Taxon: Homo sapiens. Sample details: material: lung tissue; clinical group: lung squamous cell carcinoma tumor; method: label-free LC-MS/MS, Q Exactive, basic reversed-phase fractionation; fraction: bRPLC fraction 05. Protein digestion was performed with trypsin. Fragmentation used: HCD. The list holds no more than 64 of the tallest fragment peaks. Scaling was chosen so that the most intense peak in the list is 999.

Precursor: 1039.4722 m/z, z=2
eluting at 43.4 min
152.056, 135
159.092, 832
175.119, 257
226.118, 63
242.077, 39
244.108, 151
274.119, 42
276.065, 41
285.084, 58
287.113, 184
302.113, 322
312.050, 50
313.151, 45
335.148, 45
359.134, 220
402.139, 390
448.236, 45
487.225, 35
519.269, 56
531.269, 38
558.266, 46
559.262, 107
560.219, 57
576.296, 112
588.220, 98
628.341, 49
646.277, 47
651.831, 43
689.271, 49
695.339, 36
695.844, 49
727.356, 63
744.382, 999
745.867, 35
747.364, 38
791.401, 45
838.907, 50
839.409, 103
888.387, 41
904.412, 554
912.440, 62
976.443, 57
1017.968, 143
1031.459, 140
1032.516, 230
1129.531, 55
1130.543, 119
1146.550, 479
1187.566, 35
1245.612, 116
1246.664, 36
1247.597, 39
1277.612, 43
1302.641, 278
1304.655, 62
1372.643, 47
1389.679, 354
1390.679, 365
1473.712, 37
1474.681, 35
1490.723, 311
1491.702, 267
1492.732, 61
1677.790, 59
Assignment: [+43.0058]-GWDWTSGVNKC[+57.0215]PAGALC[+57.0215]R
Match probability: 99%
Also possible: none
Modified residues: carbamylation on the N-terminus, carbamidomethylation on C11 and carbamidomethylation on C17
Calculated monoisotopic mass: 2076.9258 Da
Mass error: +1.9 ppm
Bond coverage: 15 of 17
Source protein: Folate receptor beta (FOLR2, P14207)
Position in protein: 153-170
Taxon: Homo sapiens
Annotated peaks:
ion	m/z
Imm-W	159.092
y1+	175.119
internal PAG	226.118
internal LC[+57.0215]	274.119
b2+	287.113
internal WD	302.113
y2+	335.148
b3+	402.139
y3+	448.236
y4+	519.269
y5-NH3+	559.262
y5+	576.296
b4+	588.220
y12++	651.831
b5+	689.271
y13++	695.339
y13++ M+1	695.844
y7-NH3+	727.356
y7+	744.382
y14++	745.867
y15++	838.907
y8+	904.412
y9+	1032.516
y10-NH3+	1129.531
y10+	1146.550
y11+	1245.612
y12+	1302.641
y13-NH3+	1372.643
y13+	1389.679
y13+ M+1	1390.679
y14-NH3+	1473.712
y14+	1490.723